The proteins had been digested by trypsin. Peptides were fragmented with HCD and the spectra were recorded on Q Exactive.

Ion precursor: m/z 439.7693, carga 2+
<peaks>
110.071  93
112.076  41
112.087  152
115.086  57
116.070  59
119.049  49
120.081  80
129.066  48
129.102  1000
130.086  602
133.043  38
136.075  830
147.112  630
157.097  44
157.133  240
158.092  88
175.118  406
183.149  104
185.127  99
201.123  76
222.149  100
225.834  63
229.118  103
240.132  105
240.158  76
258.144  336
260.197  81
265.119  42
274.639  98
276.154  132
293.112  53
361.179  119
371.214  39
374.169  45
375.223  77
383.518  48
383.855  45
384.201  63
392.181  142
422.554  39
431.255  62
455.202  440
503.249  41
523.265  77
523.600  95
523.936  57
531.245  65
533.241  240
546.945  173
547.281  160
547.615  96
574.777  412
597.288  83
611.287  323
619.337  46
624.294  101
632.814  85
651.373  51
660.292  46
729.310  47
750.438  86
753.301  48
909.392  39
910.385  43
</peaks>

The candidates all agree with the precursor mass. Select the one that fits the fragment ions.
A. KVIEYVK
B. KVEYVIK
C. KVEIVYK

B, KVEYVIK. Per candidate, the matched b and y ions number 3 for A, 5 for B and 3 for C.

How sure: 90%
Matched peaks: 129.102 (y1-H2O); 130.086 (y1-NH3); 136.075 (Y immonium); 147.112 (y1); 260.197 (y2); 374.169 (int. VEY-H2O); 392.181 (int. VEY); 431.255 (prec-NH3^2); 503.249 (b4-NH3); 619.337 (b5); 651.373 (y5); 750.438 (y6)